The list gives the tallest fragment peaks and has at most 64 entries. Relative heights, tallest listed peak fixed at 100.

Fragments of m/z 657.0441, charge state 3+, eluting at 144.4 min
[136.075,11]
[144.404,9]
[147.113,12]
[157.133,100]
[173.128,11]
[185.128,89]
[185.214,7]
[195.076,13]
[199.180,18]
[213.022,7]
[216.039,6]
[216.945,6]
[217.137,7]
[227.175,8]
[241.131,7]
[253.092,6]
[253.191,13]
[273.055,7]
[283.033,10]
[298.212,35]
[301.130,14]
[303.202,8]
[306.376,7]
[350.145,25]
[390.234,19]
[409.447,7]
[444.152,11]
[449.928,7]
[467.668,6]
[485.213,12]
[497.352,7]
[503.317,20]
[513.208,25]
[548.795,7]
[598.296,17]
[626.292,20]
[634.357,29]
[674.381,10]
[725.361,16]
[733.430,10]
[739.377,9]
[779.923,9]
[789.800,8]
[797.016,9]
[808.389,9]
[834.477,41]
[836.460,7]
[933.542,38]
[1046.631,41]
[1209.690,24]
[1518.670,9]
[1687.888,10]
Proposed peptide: ALLLPDHYLVTVMLSGVK
Conf.: 99%
Modifications: none | Formula: C92H153N21O24S | Precursor mass error: -0.7 ppm | Intensity explained: 71% | Cleavages seen: 13 of 17 | Protein: Staphylococcal nuclease domain-containing protein (SND1, A0A671Z3A8) | Organism: Sparus aurata
Assignments:
- y1, 147.113
- y3, 303.202
- y4, 390.234
- y5, 503.317
- y6, 634.357
- y7, 733.430
- y8, 834.477
- y9, 933.542
- y10, 1046.631
- y11, 1209.690
- y14(2+), 779.923
- y15(2+), 836.460
- b2, 185.128
- b3, 298.212
- a2, 157.133
- internal LL-CO, 199.180
- internal LL, 227.175
- internal DH, 253.092
- internal HY, 301.130
- internal PDH, 350.145
- internal PDHY, 513.208
- internal PDHYL, 626.292
- internal PDHYLV, 725.361
- immonium Y, 136.075

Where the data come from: Material from Sparus aurata was analysed. Recorded for this sample: material: liver; trial: hypoxia; time: 48 h. Protease for the digest: trypsin. Measurements were performed with Q Exactive as the instrument.